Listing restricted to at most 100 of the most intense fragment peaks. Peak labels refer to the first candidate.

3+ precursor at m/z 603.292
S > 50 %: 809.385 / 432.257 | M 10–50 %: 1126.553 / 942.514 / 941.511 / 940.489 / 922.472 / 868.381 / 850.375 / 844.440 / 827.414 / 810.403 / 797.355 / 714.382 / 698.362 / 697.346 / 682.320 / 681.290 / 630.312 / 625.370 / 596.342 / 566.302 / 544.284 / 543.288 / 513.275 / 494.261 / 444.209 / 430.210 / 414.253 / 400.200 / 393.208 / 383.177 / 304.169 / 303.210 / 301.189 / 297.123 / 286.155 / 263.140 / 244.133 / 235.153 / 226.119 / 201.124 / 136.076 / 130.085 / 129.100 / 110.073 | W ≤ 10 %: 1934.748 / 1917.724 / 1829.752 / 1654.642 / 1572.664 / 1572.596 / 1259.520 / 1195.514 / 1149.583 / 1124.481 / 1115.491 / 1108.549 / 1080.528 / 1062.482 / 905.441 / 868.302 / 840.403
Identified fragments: 303.21 (y2), 432.26 (y3), 682.32 (y5), 797.36 (y6), 868.38 (y7), 827.41 (b7), 940.49 (b8), 1126.55 (b10), 130.09 (y1-NH3), 414.25 (y3-H2O), 850.38 (y7-H2O), 297.12 (b3-H2O), 566.30 (b5-H2O), 809.39 (b7-H2O), 922.47 (b8-H2O), 1108.55 (b10-H2O), 1259.52 (b11-H2O)
Suggested sequence: EGQLRQDLADC[+47.9847]VERK, probability 0.40
Measured neutral mass: 1806.854 Da

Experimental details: Recorded for this sample: organism: Hordeum vulgare; strain: Golden Promise; material: embryo; extract: phosphopeptide enrichment (HAMMOC, titania). Digest: trypsin. The peptides were measured on TripleTOF 5600.